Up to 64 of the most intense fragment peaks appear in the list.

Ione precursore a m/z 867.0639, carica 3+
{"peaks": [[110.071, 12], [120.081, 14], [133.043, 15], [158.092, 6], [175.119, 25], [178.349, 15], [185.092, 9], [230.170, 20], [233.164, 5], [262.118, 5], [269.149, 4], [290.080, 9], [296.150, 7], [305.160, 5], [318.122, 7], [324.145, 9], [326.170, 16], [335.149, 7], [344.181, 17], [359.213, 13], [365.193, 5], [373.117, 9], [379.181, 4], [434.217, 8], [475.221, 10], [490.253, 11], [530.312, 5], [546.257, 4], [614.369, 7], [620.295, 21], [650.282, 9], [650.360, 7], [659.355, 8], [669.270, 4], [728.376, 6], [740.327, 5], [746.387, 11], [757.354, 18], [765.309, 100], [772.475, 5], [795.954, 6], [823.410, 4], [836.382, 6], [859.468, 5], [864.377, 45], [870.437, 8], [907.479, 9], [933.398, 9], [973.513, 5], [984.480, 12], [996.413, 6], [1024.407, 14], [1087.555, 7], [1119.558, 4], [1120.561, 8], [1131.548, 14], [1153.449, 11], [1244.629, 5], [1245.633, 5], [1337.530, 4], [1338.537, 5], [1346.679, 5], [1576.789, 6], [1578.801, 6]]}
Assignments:
175.12: y1 +R
335.15: y2 +C[Carbamidomethyl]
434.22: y3 +V
620.30: y4 +W
757.35: y5 +H
379.18: y5(2+)
870.44: y6 +I
984.48: y7 +N
1131.55: y8 +F
1244.63: y9 +L
359.21: b1 +[TMT6plex]-E
490.25: b2 +M
650.28: b3 +C[Carbamidomethyl]
765.31: b4 +D
864.38: b5 +V
1024.41: b6 +C[Carbamidomethyl]
1153.45: b7 +E
158.09: y1-NH3
318.12: y2-NH3
740.33: y5-NH3
1337.53: b9-H2O
836.38: a5
996.41: a6
262.12: int(FN)
290.08: int(C[Carbamidomethyl]E)
296.15: int(HW-CO)
324.15: int(HW)
365.19: int(NIH)
110.07: imm(H)
120.08: imm(F)
133.04: imm(C(cam))
230.17: intact tag
1245.63: y9 iso1
1338.54: b9-H2O iso1
Sequence: [TMT6plex]-EMC[Carbamidomethyl]DVC[Carbamidomethyl]ETTLFNIHWVC[Carbamidomethyl]R
Confidence: near certain
Formula: C108[13C]4H172N29[15N]O33S4
Bond coverage: 16 of 17
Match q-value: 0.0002
Observed mass: 2598.170 Da
Order taken from the database: none

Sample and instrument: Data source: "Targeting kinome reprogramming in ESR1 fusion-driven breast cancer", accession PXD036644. Species in the dataset: Homo sapiens and Mus musculus. Recorded for this sample: material: patient-derived xenograft tumor; clinical group: ER-positive breast cancer; fraction: 04. Digested with trypsin. Data were collected with HCD fragmentation on LTQ Orbitrap.